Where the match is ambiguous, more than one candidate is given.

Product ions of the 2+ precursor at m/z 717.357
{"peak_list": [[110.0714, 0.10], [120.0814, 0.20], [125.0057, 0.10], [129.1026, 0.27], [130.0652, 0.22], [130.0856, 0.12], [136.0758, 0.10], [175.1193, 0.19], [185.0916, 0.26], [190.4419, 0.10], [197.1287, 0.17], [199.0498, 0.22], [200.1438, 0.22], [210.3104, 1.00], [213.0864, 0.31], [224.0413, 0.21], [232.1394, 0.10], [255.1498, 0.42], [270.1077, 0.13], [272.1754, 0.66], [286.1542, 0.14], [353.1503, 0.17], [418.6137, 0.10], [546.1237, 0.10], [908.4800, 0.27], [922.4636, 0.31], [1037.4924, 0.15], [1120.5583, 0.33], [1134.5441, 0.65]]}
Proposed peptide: WLPDGN(+0.98)IEYLGR
Certainty: medium
Precursor neutral mass: 1432.699 Da
Ions assigned: 136.08 Y immonium | 175.12 y1+ | 232.14 y2+ | 270.11 int(PDG) | 272.18 a2+ | 922.46 y8+ | 1037.49 y9+ | 1134.54 y10+

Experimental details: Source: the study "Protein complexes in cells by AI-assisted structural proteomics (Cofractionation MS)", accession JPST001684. The sample analysed here came from Bacillus subtilis subsp. subtilis str. 168. Experimental condition: strain: 168. The proteins had been digested by trypsin. Acquisition instrument: Q Exactive.